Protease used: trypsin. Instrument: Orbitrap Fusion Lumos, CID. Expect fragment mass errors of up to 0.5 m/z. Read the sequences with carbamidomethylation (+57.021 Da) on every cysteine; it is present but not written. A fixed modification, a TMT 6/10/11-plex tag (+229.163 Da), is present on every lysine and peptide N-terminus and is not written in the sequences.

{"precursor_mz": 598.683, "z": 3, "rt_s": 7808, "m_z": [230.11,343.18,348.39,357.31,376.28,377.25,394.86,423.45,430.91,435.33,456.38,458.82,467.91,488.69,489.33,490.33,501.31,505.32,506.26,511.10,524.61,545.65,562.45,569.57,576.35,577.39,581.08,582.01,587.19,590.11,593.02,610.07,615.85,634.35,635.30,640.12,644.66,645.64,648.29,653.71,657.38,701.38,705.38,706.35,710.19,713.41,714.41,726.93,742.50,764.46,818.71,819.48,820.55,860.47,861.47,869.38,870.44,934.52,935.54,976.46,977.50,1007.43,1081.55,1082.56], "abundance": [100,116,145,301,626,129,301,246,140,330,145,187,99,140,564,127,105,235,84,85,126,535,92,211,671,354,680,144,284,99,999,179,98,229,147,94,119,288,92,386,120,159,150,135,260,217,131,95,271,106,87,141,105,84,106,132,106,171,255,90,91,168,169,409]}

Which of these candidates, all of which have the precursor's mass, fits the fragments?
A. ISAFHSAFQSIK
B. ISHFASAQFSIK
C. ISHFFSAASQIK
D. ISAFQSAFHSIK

D, i.e. ISAFQSAFHSIK. Matching the b and y ions to the spectrum gives 11 for A, 10 for B, 11 for C and 15 for D.

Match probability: 0.99
Labelled peaks: 593.02: parent-H2O+++; 576.35: y3+; 376.28: y1+; 489.33: y2+; 653.71: b10++; 357.31: y4++; 710.19: b11++; 713.41: y4+; 458.82: b7-H2O++; 610.07: b9++; 934.52: b7+; 1081.55: b8+; 430.91: y5++; 714.41: y4+ 13C; 377.25: y1+ 13C; 490.33: y2+ 13C; 343.18: b1+; 501.31: b3+; 467.91: b7++; 648.29: b4+; 860.47: y5+